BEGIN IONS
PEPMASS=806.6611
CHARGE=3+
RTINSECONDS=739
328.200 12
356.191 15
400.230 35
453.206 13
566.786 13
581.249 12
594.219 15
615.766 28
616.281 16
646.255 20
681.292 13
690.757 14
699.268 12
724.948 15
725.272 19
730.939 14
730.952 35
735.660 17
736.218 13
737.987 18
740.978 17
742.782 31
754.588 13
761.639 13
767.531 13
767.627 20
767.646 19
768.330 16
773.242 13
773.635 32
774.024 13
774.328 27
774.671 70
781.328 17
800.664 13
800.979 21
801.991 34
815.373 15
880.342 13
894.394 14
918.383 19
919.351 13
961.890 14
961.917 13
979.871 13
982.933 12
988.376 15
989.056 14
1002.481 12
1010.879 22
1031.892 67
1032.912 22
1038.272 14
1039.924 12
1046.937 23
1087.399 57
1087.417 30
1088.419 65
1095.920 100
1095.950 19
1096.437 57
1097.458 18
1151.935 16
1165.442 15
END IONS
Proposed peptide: VQQSSESSTSS(ph)PSQHEAT(ph)PGAR, probability 85%; else VQQSSESSTS(ph)SPSQHEAT(ph)PGAR, probability 10%
Too few site-determining ions to place the modification firmly.
Mods: phosphorylation on S11 and phosphorylation on T18 | Calculated monoisotopic mass: 2416.9534 Da | Stretches of unproven order: S5-E6, S7-T9, P12-Q14, E16-A17, P19-R22
Annotated peaks, assuming the first: 400.230 = y4+ | 581.249 = y5+ | 781.328 = y7+ | 918.383 = y8+ | 615.766 = y11++ | 699.268 = y12++ | 742.782 = y13++ | 880.342 = y16++ | 988.376 = y18++ | 1031.892 = y19++ | 1095.920 = y20++ | 730.952 = y20+++ | 773.635 = y21+++ | 356.191 = b3+ | 919.351 = b17++ | 566.786 = y11-H3PO4++ | 690.757 = y12-NH3++ | 979.871 = y18-NH3++ | 1046.937 = y20-H3PO4++ | 1087.399 = y20-NH3++ | 328.200 = a3+ | 800.664 = precursor-H2O+++ | 800.979 = precursor-NH3+++

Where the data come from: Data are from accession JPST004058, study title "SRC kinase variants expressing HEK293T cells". The sample was obtained from Homo sapiens. Peptides were generated by digestion with trypsin.